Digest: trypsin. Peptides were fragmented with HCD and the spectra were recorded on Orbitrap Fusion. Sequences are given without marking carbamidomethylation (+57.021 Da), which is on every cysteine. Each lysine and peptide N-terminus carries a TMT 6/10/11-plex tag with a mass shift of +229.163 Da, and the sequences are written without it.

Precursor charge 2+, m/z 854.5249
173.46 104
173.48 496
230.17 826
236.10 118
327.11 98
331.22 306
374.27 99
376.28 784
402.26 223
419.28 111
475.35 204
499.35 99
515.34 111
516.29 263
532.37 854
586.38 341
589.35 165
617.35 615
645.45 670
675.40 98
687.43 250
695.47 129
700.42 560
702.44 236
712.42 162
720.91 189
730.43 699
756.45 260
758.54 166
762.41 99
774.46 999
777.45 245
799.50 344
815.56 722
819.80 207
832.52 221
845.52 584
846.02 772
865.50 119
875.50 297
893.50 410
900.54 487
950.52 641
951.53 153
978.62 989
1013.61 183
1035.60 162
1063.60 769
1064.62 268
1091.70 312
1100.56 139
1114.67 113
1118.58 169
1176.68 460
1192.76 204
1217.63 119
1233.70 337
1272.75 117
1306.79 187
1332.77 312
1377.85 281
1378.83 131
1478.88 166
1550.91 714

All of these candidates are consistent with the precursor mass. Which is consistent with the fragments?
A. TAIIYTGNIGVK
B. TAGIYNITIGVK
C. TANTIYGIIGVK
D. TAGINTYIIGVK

C, i.e. TANTIYGIIGVK.

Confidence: 0.99
Peak annotations:
376.28 → y1
475.35 → y2
532.37 → y3
645.45 → y4
758.54 → y5
815.56 → y6
978.62 → y7
1091.70 → y8
1192.76 → y9
1306.79 → y10
331.22 → b1
402.26 → b2
516.29 → b3
617.35 → b4
730.43 → b5
893.50 → b6
950.52 → b7
1063.60 → b8
1176.68 → b9
1233.70 → b10
1332.77 → b11
515.34 → y3-NH3
712.42 → b5-H2O
589.35 → a4
702.44 → a5
865.50 → a6
1035.60 → a8
845.52 → precursor-H2O^2+
846.02 → precursor-NH3^2+
230.17 → tag ion